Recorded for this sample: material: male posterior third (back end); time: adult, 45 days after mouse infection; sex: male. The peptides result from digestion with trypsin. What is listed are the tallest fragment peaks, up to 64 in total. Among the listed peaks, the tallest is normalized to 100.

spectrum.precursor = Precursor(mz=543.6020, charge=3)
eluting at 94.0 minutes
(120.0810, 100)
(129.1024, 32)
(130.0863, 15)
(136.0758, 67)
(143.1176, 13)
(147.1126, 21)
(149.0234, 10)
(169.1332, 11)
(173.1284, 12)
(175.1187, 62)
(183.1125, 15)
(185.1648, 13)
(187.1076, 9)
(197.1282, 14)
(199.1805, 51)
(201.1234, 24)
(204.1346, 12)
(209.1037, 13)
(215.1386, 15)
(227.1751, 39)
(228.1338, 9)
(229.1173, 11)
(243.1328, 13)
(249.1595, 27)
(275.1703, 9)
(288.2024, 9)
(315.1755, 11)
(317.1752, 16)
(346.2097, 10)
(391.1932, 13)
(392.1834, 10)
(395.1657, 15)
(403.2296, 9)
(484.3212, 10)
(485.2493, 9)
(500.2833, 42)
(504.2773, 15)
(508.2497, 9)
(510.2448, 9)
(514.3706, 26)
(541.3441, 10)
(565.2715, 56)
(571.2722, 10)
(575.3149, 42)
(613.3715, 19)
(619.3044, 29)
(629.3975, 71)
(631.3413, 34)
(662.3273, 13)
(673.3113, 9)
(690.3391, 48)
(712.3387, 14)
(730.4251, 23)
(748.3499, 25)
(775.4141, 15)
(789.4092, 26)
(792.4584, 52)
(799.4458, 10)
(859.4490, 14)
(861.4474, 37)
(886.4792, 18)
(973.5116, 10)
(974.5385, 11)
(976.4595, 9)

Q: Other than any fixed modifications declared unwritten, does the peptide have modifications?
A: None to report.

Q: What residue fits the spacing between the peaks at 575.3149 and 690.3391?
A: The residue mass of aspartate (D) is 115.0269, which matches the gap of 115.0242.

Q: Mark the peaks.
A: 175.1187 (y1 +R), 391.1932 (y3 +SE), 504.2773 (y4 +L), 575.3149 (y5 +A), 690.3391 (y6 +D), 789.4092 (y7 +V), 209.1037 (b2 +HA), 395.1657 (b4 +AD), 508.2497 (b5 +L), 565.2715 (b6 +G), 712.3387 (b7 +F), 673.3113 (y6-NH3), 120.0810 (imm(F))

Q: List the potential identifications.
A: HAADLGFQVDALSER (probable, 90%)

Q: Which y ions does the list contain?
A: y1, y3, y4, y5, y6 and y7.

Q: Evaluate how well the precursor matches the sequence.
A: Referenced to the computed m/z of 543.6058, the error is -6.9 ppm.

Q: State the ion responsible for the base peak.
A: The m/z 120.0810 peak is imm(F), meaning the immonium ion of phenylalanine.